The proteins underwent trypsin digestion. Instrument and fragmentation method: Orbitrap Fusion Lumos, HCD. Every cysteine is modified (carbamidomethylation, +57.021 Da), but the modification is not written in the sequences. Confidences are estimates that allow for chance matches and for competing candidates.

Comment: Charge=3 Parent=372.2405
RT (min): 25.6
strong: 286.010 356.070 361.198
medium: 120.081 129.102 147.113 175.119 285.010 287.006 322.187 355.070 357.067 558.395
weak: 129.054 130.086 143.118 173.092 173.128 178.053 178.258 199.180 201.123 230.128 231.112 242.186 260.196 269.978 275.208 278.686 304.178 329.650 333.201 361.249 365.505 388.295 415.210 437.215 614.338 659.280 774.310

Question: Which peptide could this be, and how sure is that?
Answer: RFGPVGILKK
Conf.: 99%
Other candidates: nothing close

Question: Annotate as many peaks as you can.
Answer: y1 at 147.113; y2 at 275.208; y3 at 388.295; y5 at 558.395; b2 at 304.178; b3 at 361.198; b6 at 614.338; y1-H2O at 129.102; y1-NH3 at 130.086; a3 at 333.201; imm(F) at 120.081

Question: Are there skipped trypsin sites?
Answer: It contains 2, located after R1 and K9.

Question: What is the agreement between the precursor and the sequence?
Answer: The mass error is -2.3 ppm, as the calculated m/z is 372.2414.

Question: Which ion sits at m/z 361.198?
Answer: The annotation at m/z 361.198 is b3, which stands for the first 3 residues (RFG), charge 1+.

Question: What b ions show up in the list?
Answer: b2, b3 and b6.